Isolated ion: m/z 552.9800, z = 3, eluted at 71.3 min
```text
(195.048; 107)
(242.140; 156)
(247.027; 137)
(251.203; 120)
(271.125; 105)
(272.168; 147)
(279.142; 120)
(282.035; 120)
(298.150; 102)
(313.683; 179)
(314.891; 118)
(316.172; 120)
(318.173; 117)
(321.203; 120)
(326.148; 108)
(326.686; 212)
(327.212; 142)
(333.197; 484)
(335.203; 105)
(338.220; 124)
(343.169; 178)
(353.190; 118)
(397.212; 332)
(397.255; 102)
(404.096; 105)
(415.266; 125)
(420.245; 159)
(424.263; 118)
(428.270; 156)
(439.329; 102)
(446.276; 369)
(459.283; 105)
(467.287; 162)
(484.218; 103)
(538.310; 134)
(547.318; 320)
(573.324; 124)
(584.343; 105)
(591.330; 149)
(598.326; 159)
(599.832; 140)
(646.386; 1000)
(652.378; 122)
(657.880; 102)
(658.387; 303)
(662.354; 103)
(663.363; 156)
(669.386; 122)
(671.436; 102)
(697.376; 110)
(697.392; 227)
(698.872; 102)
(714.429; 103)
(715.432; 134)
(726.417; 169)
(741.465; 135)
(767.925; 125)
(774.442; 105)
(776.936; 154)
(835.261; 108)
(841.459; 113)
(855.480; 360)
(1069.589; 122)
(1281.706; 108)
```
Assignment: DNLVRVWQVTIGTR (confidence 0.99)
Modifications: none
Calculated mass: 1655.9107 Da
Precursor mass error: +4.5 ppm
Explained intensity: 26%
Bond coverage: 8 of 13
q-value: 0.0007
Residues the ladder does not order: D1-N2, V4-R5, I11-R14
Peaks accounted for: y4+ 446.28 | y5+ 547.32 | y6+ 646.39 | y7+ 774.44 | y11++ 657.88 | y12++ 714.43 | b5+ 598.33 | b6+ 697.39 | y4-H2O+ 428.27 | y10-NH3++ 599.83

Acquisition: Sample conditions: organism: adeno-associated virus (recombinant vector); strain: AAV serotype 5; material: purified recombinant AAV vector preparation. Digestion: Asp-N. Run on timsTOF fleX MALDI-2.